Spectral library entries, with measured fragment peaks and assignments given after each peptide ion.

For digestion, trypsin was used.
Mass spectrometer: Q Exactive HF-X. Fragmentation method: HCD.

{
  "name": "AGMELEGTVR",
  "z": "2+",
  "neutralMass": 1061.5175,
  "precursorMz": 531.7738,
  "mz": [722.330,215.142,361.669,823.379,326.175,625.276,674.391,104.055,197.131,561.306,243.137,803.436,432.262,407.201,412.193,225.126,538.243,147.115,261.093,316.137,576.223,120.082,129.068,276.159,129.104,102.057,515.246,548.228,403.189,260.110,447.178,258.147,298.125,779.350,130.088,805.361,185.094,785.424,175.121,704.318,199.110,233.098,389.149,677.270,771.410,318.116,267.152,171.115,377.222,417.185,419.184,170.120,492.252,161.076,157.099,280.169,113.073,607.265,189.071,215.092,240.137,430.235,991.501,934.477,558.210,594.231,344.185,361.158,474.241,635.264,167.083,543.294,392.137,274.189,371.185,374.181,286.144,298.179,659.263,399.172,500.227,281.154,230.117,479.171,657.371,375.239,427.170,352.662,918.474,623.294,268.132,101.072,520.230,263.092,457.217,187.146,529.305,350.125,181.099,426.238],
  "intensity": [100,81,73,45,32,30,30,29,26,25,21,20,19,15,15,13,13,11,11,10,10,9,8,8,7,7,6,6,6,6,6,6,5,5,5,5,5,4,4,4,4,4,4,4,4,4,4,4,3,3,3,3,3,3,3,3,3,3,3,3,3,3,2,2,2,2,2,2,2,2,2,2,2,2,2,2,2,2,2,2,2,1,1,1,1,1,1,1,1,1,1,1,1,1,1,1,1,1,1,1],
  "annotation": ["","","","","","","y6","immonium M","","y5","","y7","y4","","","","","","","","","","b2","","","immonium E","","","","b3","","","","","","","","y7-H2O","y1","","","","","","","","","","","","","","","","","","","","","","","","y9","y8","","","","","","","","y5-H2O","","y2","","","","","","","","y5++","","","y6-NH3","y3","","","","","","a2","","","","","","","",""]
}
P(correct): 99%

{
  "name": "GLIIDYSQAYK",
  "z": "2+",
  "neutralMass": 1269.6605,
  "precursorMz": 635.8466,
  "mz": [874.406,987.491,284.201,143.120,171.115,759.377,129.104,199.183,527.818,147.115,596.311,819.429,957.577,136.077,169.100,169.136,141.104,381.217,310.181,197.131,239.179,868.961,127.089,120.082,666.330,797.369,1100.580,175.121,187.110,640.385,227.179,157.136,565.232,509.280,763.382,130.089,309.185,762.884,308.175,155.084,592.315,201.126,260.201,215.106,230.151,433.261,611.997,218.153,678.312,268.168,157.099,298.180,173.131,280.171,216.102,287.140,319.202,286.144,185.095,185.168,373.156,376.123,159.079,932.442,612.334,342.209,953.004,104.055,110.073,203.069,896.445,242.081,231.116,131.083,101.073,933.460,198.091,185.132,761.446,302.141,433.596,450.206,240.101,698.395,661.856,754.434,461.211,444.232,519.261,479.282,939.547,326.212,913.422,1012.494,213.163,229.122,300.919,195.091,109.719,1060.501],
  "intensity": [100,94,69,50,50,44,43,39,30,28,25,25,25,23,22,20,20,20,18,17,17,17,16,16,15,15,15,15,15,15,14,13,12,12,12,12,11,11,11,10,10,10,10,9,9,9,9,9,8,8,8,8,7,7,7,7,7,7,7,7,7,7,7,7,7,7,6,6,6,6,6,6,6,6,6,6,6,6,6,6,5,5,5,5,5,5,5,5,5,5,5,5,5,5,5,4,4,4,4,4],
  "annotation": ["y7","y8","b3","a2","b2","y6","y1-H2O","","","y1","y5","","","immonium Y","","","","y3","y2","","","","","","","","y9","","","","","","","y4","","y1-NH3","","","","","","","","","","","","","","","","","","","","internal SQA","","","","","","","","","","internal IID","","","","","","","","","immonium Q","","","","","","","internal YSQA","","","","","","","","","","","","","","","","","",""]
}
P(correct): 99%

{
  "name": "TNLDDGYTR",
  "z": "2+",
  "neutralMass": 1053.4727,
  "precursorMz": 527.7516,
  "mz": [129.104,216.101,726.315,611.287,839.400,496.259,136.078,682.325,175.122,147.115,157.099,129.068,284.164,821.431,940.475,791.417,445.259,820.438,110.073,101.073,376.774,235.148,201.126,754.316,120.083,853.451,199.075,205.104,173.131,346.187,249.163,171.078,376.273,173.095,300.924,259.096,130.088,509.348,466.247,377.664,187.147,189.090,409.216,510.343,186.090,197.131,690.321,276.171,200.143,795.395,161.094,102.057,477.327,692.339,651.333,345.664,819.428,188.106,171.151,186.126,427.187,183.115,240.137,263.142,523.773,752.389,226.122,231.101,172.074,595.288,215.142,201.090,136.064,216.137,181.063,198.090,852.437,100.077,113.036,534.298,283.145,326.176,518.756,244.095,312.158,439.238,951.523,187.111,217.205,157.137,145.099,881.435,519.249,499.350,169.063,228.137,375.773,408.714,593.268,116.073],
  "intensity": [100,98,78,70,63,62,59,34,31,27,27,26,26,22,22,20,19,18,18,18,18,18,17,16,16,16,16,16,15,15,15,14,14,14,14,14,14,13,13,13,12,12,12,12,12,12,12,11,11,11,11,11,11,10,10,10,10,10,10,10,9,9,9,9,9,9,9,9,9,9,8,8,8,8,8,8,8,7,7,7,7,7,7,7,7,7,7,7,7,7,7,7,7,6,6,6,6,6,6,6],
  "annotation": ["","b2","y6","y5","y7","y4","immonium Y","","y1","","","","","","","","","","","","","","","","","","b2-NH3","","","","","","","","","","","","","","","","","","","","","y2","","","","","","","","","","a2","","","b4-NH3","","","","","","","","","","","","","","","b2-H2O","","","","","","","","","b3-NH3","y3","","","","","","","","","","","","","",""]
}
P(correct): 99%